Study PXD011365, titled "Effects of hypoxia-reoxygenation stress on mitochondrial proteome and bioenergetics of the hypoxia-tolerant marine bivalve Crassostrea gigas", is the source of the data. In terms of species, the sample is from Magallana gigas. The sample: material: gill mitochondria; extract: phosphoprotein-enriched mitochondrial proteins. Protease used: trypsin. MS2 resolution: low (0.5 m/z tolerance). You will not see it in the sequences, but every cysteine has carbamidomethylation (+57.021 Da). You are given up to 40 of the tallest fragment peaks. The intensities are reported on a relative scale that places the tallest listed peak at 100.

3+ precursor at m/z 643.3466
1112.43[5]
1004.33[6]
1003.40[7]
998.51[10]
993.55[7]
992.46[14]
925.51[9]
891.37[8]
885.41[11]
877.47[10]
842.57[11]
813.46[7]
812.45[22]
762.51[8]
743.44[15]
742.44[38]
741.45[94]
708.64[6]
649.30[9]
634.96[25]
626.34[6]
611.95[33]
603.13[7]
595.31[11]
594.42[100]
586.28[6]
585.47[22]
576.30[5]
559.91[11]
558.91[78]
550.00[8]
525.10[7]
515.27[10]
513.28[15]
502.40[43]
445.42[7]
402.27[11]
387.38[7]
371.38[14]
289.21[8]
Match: QEVDMSSLILAPMPGVLK [0.90]
Modifications: none | Calculated mass: 1927.0159 Da | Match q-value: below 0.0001 | Observed mass: 1927.018 Da | Order not shown by the fragments: Q1-M5, P12-M13, P14-K18
Marked peaks:
- b11++, 594.42
- y7+, 741.45
- b10++, 558.91
- b9++, 502.40
- y7+ isotope, 742.44
- y8+, 812.45
- b11-H2O++, 585.47
- y5+, 513.28
- y7++, 371.38
- y9+, 925.51
- b10-H2O++, 550.00
- b5+, 603.13
- b9+, 1003.40
- y8+ isotope, 813.46
- b13++, 708.64
- y6-H2O+, 626.34
- b9+ isotope, 1004.33
- y11++, 576.30